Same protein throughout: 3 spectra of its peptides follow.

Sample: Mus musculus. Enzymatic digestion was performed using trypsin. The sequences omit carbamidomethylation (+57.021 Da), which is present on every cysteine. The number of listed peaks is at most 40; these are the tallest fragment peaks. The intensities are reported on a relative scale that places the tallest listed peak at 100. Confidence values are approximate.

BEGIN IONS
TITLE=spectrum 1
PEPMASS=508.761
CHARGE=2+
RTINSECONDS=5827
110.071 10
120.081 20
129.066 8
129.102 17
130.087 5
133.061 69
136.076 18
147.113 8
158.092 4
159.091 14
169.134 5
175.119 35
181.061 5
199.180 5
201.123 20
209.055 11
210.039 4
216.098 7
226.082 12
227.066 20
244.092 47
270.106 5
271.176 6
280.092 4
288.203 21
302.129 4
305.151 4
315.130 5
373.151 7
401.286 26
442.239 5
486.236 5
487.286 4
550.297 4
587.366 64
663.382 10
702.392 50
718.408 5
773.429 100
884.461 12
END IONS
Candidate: DQADWLLR
Confidence: high, 99%
Close rivals: none in contention
Assigned peaks:
158.092 → y1-NH3
159.091 → W immonium
175.119 → y1
216.098 → a2
226.082 → b2-H2O
227.066 → b2-NH3
244.092 → b2
271.176 → y2-NH3
288.203 → y2
315.130 → b3
373.151 → int(ADW)
401.286 → y3
442.239 → y7-H2O^2
486.236 → int(ADWL)
587.366 → y4
702.392 → y5
773.429 → y6
884.461 → y7-NH3

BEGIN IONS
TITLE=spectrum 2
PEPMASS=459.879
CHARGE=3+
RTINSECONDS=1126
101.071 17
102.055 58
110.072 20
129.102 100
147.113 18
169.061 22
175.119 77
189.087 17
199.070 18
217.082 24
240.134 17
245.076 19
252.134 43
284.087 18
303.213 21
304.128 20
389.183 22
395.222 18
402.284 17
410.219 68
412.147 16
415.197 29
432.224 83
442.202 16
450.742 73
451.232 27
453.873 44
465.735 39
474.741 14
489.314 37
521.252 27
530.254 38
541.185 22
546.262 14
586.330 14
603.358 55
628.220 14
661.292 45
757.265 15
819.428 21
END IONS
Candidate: QGDEESENSVKR
Confidence: high, 99%
Close rivals: none in contention
Assigned peaks:
101.071 → a1
102.055 → E immonium
169.061 → b2-NH3
175.119 → y1
189.087 → int(ES-CO)
199.070 → int(ES-H2O)
217.082 → int(ES)
245.076 → int(DE)
284.087 → b3-NH3
303.213 → y2
402.284 → y3
410.219 → y7^2
412.147 → b4-H2O
453.873 → parent-H2O^3
465.735 → y8-H2O^2
474.741 → y8^2
489.314 → y4
530.254 → y9-H2O^2
541.185 → b5-H2O
586.330 → y5-NH3
603.358 → y5
628.220 → b6-H2O
757.265 → b7-H2O
819.428 → y7

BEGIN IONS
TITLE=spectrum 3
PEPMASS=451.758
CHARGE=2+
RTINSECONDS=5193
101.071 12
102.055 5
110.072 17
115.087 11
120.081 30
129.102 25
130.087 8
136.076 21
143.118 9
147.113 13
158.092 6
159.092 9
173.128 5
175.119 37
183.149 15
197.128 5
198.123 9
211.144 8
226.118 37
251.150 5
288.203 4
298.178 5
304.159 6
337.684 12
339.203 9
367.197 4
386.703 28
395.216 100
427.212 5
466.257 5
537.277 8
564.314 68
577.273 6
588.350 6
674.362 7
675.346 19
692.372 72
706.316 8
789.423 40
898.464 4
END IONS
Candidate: LPQLFER
Confidence: high, 98%
Close rivals: none in contention
Assigned peaks:
101.071 → Q immonium
102.055 → E immonium
120.081 → F immonium
158.092 → y1-NH3
175.119 → y1
183.149 → a2
198.123 → int(PQ-CO)
211.144 → b2
226.118 → int(PQ)
304.159 → y2
337.684 → y5-H2O^2
339.203 → b3
386.703 → y6-NH3^2
395.216 → y6^2
564.314 → y4
674.362 → y5-H2O
675.346 → y5-NH3
692.372 → y5
789.423 → y6

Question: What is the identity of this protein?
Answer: Adenylate cyclase type 9 (Adcy9, P51830).

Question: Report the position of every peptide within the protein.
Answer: LPQLFER (79-85), QGDEESENSVKR (349-360), DQADWLLR (1026-1033).

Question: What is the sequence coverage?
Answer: They account for 27 of the protein's 1353 residues (2%).